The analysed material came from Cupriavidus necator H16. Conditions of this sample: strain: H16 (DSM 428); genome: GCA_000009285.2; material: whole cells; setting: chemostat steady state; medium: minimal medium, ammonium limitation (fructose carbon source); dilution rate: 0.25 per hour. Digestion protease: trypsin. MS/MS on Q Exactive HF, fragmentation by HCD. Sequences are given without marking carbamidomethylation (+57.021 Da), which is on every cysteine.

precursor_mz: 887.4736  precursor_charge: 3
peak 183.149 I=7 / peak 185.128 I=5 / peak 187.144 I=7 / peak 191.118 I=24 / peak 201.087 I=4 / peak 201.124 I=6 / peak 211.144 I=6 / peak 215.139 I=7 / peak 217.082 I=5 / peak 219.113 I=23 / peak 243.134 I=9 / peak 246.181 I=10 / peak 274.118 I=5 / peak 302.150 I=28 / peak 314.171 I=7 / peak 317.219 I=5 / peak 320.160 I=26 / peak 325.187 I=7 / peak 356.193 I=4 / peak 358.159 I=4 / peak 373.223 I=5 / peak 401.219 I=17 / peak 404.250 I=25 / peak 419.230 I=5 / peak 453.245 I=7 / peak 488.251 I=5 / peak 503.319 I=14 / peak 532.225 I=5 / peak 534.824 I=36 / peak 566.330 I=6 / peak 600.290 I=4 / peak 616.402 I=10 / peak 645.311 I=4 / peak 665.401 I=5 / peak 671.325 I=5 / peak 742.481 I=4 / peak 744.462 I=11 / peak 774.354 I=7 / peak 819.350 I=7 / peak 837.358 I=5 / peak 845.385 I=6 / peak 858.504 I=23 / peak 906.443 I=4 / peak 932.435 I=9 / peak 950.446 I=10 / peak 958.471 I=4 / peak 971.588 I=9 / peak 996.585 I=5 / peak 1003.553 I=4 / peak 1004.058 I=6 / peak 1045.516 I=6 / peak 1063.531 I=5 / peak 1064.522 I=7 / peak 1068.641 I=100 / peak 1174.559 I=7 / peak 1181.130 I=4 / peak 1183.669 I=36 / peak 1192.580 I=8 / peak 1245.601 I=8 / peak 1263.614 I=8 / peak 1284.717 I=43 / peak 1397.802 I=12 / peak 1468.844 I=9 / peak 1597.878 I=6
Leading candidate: AFTVSSN(deam)EILEALTDPLNQIVSAVK [fairly high]
Calculated monoisotopic mass: 2659.3956 Da
Error: +1.3 ppm
Intensity explained: 89%
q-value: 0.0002
Protein match: Cell shape-determining protein MreB (mreB, Q0KFF6)
Location: 249-273
Organism: Cupriavidus necator
Residues whose order the peaks leave open: A1-F2, S5-E8, V24-K25
Peak annotations: 246.181 y2 +VK | 317.219 y3 +A | 404.250 y4 +S | 503.319 y5 +V | 616.402 y6 +I | 744.462 y7 +Q | 858.504 y8 +N | 971.588 y9 +L | 1068.641 y10 +P | 534.824 y10++ | 1183.669 y11 +D | 1284.717 y12 +T | 1397.802 y13 +L | 1468.844 y14 +A | 1597.878 y15 +E | 219.113 b2 +AF | 320.160 b3 +T | 419.230 b4 +V | 837.358 b8 | 950.446 b9 +I | 1063.531 b10 +L | 1192.580 b11 +E | 1263.614 b12 +A | 302.150 b3-H2O | 401.219 b4-H2O | 488.251 b5-H2O | 819.350 b8-H2O | 932.435 b9-H2O | 1045.516 b10-H2O | 1174.559 b11-H2O | 1245.601 b12-H2O | 191.118 a2 | 183.149 int. PL-CO | 185.128 int. AL | 187.144 int. LT-CO | 201.087 int. EA | 201.124 int. TV | 211.144 int. PL | 215.139 int. LT | 217.082 int. TD | 243.134 int. EI | 314.171 int. LEA | 325.187 int. PLN | 356.193 int. LNQ | 358.159 int. N(deam)EI | 453.245 int. PLNQ | 566.330 int. PLNQI | 665.401 int. PLNQIV